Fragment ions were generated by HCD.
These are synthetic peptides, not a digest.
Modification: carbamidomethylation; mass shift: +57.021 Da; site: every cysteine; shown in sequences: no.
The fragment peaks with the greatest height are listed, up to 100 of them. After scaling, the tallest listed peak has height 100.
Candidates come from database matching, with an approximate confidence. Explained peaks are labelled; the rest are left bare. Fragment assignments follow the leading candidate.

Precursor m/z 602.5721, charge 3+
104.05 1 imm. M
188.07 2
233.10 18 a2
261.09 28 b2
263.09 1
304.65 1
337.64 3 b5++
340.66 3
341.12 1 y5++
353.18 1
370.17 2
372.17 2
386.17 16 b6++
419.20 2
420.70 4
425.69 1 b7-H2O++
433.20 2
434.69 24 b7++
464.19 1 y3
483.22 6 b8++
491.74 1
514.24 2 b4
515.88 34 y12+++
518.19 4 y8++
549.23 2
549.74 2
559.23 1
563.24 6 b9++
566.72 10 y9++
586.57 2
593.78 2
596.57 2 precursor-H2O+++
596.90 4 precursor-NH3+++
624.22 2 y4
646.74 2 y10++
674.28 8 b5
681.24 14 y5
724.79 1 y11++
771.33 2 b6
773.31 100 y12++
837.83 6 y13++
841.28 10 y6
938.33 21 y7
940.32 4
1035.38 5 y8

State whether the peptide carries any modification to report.
No, there is none to report.

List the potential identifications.
MEPRCPPPCGCCER [high, 99%]